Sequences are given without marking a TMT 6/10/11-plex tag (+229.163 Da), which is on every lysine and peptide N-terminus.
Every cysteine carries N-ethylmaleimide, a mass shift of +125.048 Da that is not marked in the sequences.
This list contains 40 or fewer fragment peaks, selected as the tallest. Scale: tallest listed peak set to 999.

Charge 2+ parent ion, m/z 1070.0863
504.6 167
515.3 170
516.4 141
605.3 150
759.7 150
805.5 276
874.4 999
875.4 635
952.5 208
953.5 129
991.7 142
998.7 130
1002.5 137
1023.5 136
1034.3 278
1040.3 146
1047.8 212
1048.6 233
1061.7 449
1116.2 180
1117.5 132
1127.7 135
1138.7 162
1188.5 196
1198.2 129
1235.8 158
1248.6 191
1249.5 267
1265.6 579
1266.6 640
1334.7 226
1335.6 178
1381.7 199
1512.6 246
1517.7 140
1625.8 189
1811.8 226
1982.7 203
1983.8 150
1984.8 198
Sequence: VGELMDQNAFSLTQK [99%]
Modifications: only the fixed ones | Chemical formula: C88[13C]8H157N21[15N]2O29S | Monoisotopic mass: 2138.1447 Da | Precursor mass error: +6.2 ppm | Source protein: General transcription factor IIH subunit 5 (Gtf2h5, Q8K2X8) | Protein positions: 57-71 | Organism: Mus musculus
Peak identities: b3 515.3; y3 605.3; y5 805.5; b6 874.4; b6+i 875.4; y6 952.5; y6+i 953.5; b7 1002.5; y7 1023.5; y9-NH3 1248.6; y9 1265.6; b10 1334.7; b10+i 1335.6; b12-NH3 1517.7

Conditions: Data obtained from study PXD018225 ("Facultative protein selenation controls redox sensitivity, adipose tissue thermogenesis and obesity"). The sample is from Mus musculus. Cleaved with trypsin. For these measurements the instrument was LTQ Orbitrap Velos and fragmentation was done by CID. Fragment tolerance: 0.5 m/z.